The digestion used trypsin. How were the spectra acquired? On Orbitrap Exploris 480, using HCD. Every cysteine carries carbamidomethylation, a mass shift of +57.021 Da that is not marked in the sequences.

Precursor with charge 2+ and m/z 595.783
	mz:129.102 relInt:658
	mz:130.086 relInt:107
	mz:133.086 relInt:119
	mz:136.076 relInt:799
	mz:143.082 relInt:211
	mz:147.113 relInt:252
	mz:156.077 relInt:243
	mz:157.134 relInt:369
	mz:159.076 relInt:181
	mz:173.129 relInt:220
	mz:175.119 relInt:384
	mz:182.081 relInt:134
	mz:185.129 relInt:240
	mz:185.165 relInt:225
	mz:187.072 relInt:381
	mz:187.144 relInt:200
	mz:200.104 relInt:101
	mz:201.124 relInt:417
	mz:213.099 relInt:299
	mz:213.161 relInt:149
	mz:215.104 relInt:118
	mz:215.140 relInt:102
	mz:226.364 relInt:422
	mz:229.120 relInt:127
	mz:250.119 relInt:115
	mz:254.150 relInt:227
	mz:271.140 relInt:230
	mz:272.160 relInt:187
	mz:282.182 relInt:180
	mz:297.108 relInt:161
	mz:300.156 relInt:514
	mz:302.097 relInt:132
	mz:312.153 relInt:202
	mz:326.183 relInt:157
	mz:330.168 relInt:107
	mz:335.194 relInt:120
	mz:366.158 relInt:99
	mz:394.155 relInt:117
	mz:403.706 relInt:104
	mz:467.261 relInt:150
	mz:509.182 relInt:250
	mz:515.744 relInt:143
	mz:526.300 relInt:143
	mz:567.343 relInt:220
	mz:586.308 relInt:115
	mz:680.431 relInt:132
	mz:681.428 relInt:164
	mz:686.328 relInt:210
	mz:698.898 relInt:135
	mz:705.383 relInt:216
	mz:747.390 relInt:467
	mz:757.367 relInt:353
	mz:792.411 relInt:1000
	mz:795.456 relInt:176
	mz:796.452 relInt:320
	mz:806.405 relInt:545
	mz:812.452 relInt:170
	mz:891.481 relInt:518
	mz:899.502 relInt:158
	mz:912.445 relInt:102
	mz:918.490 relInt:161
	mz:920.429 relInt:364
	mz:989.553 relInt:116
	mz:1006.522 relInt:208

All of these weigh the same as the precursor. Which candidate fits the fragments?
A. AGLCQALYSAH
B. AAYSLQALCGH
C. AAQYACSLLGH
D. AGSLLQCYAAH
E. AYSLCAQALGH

Option: C; peptide: AAQYACSLLGH. Matching the b and y ions to the spectrum gives 1 for A, 3 for B, 9 for C, 1 for D and 3 for E.

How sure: 99%
Peak assignments: 136.076 Y immonium; 920.429 y8; 757.367 y7; 213.099 y2; 156.077 y1; 271.140 b3; 143.082 b2; 686.328 y6; 326.183 y3; 526.300 y5; 515.744 y9-H2O++